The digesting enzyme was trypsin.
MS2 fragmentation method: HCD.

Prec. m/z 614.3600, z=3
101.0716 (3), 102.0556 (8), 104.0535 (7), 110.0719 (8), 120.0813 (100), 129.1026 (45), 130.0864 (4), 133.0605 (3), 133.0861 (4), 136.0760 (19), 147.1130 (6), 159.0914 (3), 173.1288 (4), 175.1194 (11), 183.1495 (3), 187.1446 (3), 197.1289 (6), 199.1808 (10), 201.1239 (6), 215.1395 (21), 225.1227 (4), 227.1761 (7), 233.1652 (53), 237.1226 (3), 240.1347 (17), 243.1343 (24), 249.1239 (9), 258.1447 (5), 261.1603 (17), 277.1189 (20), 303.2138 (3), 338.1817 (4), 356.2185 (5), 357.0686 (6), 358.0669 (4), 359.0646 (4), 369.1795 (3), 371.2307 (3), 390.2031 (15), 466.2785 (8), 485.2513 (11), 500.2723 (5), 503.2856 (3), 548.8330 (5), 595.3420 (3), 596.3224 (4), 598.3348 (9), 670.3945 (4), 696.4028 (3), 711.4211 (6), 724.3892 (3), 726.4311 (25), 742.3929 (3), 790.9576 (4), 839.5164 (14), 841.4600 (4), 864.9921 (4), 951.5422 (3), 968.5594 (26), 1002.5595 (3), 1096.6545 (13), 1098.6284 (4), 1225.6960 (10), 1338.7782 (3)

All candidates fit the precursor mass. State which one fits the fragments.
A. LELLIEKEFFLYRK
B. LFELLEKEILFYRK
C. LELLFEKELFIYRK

Select B (LFELLEKEILFYRK).

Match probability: 0.99
Ion assignments: {"y_1": 147.1130, "y_2": 303.2138, "y_3": 466.2785, "y_5": 726.4311, "y_6": 839.5164, "y_7": 968.5594, "y_8": 1096.6545, "y_8^2": 548.8330, "y_9": 1225.6960, "y_10": 1338.7782, "y_12^2": 790.9576, "b_2": 261.1603, "b_3": 390.2031, "b_4": 503.2856, "b_8": 1002.5595, "y_1-H2O": 129.1026, "y_1-NH3": 130.0864, "y_4-NH3": 596.3224, "a_2": 233.1652, "internal LL-CO": 199.1808, "internal EL-CO": 215.1395, "internal EL-H2O": 225.1227, "internal LL": 227.1761, "internal EK-H2O": 240.1347, "internal EL": 243.1343, "internal FE-CO": 249.1239, "internal EK": 258.1447, "internal FE": 277.1189, "internal ELL": 356.2185, "internal LEK": 371.2307, "internal LEKE": 500.2723, "imm E": 102.0556, "imm F": 120.0813, "imm Y": 136.0760}